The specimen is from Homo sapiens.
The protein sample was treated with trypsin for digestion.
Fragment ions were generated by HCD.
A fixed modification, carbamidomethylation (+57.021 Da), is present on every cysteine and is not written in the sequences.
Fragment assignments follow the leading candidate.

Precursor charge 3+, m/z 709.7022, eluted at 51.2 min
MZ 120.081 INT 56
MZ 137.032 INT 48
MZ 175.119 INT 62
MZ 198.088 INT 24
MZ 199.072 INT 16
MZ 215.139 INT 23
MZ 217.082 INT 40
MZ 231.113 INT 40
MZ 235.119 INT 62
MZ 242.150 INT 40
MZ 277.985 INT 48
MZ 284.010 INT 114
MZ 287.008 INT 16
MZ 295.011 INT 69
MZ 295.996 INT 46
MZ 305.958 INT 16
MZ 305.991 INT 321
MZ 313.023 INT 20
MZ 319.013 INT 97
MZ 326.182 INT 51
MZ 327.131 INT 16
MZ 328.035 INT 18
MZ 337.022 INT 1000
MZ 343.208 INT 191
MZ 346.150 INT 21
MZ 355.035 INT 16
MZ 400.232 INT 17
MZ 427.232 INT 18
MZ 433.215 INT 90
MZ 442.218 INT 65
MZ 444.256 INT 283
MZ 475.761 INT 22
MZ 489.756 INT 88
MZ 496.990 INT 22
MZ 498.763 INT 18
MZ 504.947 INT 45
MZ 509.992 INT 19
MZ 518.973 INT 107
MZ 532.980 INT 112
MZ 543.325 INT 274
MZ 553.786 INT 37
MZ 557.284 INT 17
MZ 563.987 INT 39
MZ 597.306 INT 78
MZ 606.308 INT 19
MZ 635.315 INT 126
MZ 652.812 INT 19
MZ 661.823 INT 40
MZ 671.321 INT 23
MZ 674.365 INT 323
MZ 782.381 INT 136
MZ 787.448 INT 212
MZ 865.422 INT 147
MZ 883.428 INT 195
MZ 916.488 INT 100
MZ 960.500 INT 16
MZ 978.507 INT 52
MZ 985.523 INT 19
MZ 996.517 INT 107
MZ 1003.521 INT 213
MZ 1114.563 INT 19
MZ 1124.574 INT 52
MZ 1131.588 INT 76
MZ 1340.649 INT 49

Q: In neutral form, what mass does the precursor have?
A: Subtract 1.00728 from the m/z and multiply the result by 3: 2126.085 Da.

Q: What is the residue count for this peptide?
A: It contains 19 residues.

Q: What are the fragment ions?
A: imm F 120.081 | y1 175.119 | int. SE-H2O 199.072 | int. TL 215.139 | int. SE 217.082 | b2 235.119 | int. LQ 242.150 | y3-NH3 326.182 | y3 343.208 | b3-H2O 346.150 | y4-NH3 427.232 | b8-H2O^2 433.215 | b8^2 442.218 | y4 444.256 | b9-H2O^2 489.756 | b9^2 498.763 | y5 543.325 | b10-H2O^2 553.786 | y10-H2O^2 557.284 | b11-H2O^2 597.306 | b11^2 606.308 | b6 635.315 | b12-H2O^2 661.823 | y6 674.365 | b7 782.381 | y7 787.448 | b8-H2O 865.422 | b8 883.428 | y8 916.488 | b9-H2O 978.507 | y9-H2O 985.523 | b9 996.517 | y9 1003.521 | y10-NH3 1114.563 | b10 1124.574 | y10 1131.588 | b12 1340.649

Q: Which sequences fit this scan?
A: HPETGLFTLQSELMVTPAR (prob. 0.99)

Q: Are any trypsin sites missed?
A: No missed sites.

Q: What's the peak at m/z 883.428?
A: The ion b8 gives the peak at m/z 883.428; it corresponds to the first 8 residues (HPETGLFT), charge 1+.

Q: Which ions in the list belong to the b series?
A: b2, b6, b7, b8, b9, b10, b11 and b12.

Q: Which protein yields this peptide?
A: Advanced glycosylation end product-specific receptor (AGER, Q15109), residues 180 to 198.